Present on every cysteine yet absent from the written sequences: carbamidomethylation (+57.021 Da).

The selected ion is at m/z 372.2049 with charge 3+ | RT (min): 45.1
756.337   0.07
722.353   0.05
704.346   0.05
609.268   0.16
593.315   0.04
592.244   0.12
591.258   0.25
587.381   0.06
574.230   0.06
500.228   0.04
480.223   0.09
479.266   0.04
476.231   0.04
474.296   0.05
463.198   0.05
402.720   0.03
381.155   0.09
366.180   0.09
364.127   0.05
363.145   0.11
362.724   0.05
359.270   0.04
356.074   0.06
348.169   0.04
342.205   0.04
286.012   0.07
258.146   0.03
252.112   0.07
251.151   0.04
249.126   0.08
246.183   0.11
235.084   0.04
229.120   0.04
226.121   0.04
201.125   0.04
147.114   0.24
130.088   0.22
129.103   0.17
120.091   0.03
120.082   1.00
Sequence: FENHLDIVK
Probability correct: 99%
Modifications: none
Formula: C51H79N13O15
Calculated mass: 1113.5819 Da
Precursor mass error: +9.9 ppm
Bond coverage: 6 of 8
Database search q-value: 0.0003
Neutral mass: 1113.593 Da
Ions assigned:
756.337   0.07 b6
722.353   0.05 n/a
704.346   0.05 n/a
609.268   0.16 n/a
593.315   0.04 n/a
592.244   0.12 n/a
591.258   0.25 n/a
587.381   0.06 y5
574.230   0.06 n/a
500.228   0.04 n/a
480.223   0.09 internal NHLD
479.266   0.04 internal HLDI
476.231   0.04 b8-NH3²⁺
474.296   0.05 y4
463.198   0.05 n/a
402.720   0.03 n/a
381.155   0.09 internal ENH
366.180   0.09 internal HLD
364.127   0.05 n/a
363.145   0.11 internal ENH-H2O
362.724   0.05 y6²⁺
359.270   0.04 y3
356.074   0.06 n/a
348.169   0.04 n/a
342.205   0.04 internal LDI
286.012   0.07 n/a
258.146   0.03 n/a
252.112   0.07 internal NH
251.151   0.04 internal HL
249.126   0.08 a2
246.183   0.11 y2
235.084   0.04 n/a
229.120   0.04 internal LD
226.121   0.04 n/a
201.125   0.04 internal LD-CO
147.114   0.24 y1
130.088   0.22 y1-NH3
129.103   0.17 y1-H2O
120.091   0.03 n/a
120.082   1.00 imm(F)

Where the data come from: For digestion, trypsin was used. Instrument used: Orbitrap Fusion Lumos. Fragmentation used: HCD.